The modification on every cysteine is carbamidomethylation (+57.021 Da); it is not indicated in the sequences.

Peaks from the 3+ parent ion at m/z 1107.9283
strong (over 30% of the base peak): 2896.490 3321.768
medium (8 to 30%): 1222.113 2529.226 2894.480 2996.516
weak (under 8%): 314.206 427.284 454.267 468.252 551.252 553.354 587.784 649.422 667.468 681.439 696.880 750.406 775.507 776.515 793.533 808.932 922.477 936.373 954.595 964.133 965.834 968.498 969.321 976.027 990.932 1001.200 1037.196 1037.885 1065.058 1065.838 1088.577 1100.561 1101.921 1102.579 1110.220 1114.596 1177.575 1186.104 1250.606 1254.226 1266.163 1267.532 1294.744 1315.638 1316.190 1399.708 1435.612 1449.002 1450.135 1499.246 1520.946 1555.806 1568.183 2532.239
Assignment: VLLTPGLVSAQDVTPESDVLIRPVDETTNSR
How sure: 60%
Runners-up: none of these (40%)
Precursor neutral mass: 3320.763 Da
Ions assigned: y10²⁺ (587.784); y13²⁺ (750.406); y21²⁺ (1186.104); y23 (2529.226); y26²⁺ (1399.708); y28 (2996.516); y29³⁺ (1037.196); b4 (427.284); b8 (793.533); y21-NH3²⁺ (1177.575); b8-H2O (775.507); precursor-H2O³⁺ (1101.921)

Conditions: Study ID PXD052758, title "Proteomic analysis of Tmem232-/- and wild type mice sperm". Sample origin: Mus musculus. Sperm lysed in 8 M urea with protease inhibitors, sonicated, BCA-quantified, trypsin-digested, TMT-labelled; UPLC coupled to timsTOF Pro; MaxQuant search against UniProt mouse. Sample conditions: material: sperm from caudal epididymis; time: 8 weeks old; multiplexed genotypes: Tmem232 knockout and wild type. Proteins were cut into peptides with trypsin. The instrument used was timsTOF Pro. Processing: isotope clusters collapsed and converted to charge 1; other peaks left as measured.